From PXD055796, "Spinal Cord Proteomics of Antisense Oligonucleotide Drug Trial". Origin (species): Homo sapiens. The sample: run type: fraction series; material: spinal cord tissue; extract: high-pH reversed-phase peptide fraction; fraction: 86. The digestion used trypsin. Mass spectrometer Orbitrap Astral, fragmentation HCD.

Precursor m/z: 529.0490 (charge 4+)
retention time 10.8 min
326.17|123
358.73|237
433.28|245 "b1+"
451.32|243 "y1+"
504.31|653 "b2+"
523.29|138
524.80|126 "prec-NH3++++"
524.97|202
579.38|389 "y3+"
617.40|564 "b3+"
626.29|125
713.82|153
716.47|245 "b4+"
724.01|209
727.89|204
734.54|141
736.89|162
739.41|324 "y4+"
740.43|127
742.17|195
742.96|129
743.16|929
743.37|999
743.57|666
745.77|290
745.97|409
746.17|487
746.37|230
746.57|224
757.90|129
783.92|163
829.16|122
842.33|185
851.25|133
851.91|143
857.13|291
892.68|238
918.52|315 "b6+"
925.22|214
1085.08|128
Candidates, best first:
1) [TMTpro]-QALVSDLETIC[Carbamidomethyl]GAK[TMTpro] (very high)
PTMs: a TMTpro tag on the N-terminus, carbamidomethylation on C11 and a TMTpro tag on K14 | Chemical formula: C79[13C]14H159N19[15N]4O29S | Precursor mass error: -3.6 ppm | Bond coverage: 8 of 13 | Protein match: Tripartite motif-containing protein 3 (TRIM3, O75382) | Residues: 217-230 | Measured neutral mass: 2112.167 Da | Residues whose order the peaks leave open: S5-D6, L7-I10, G12-A13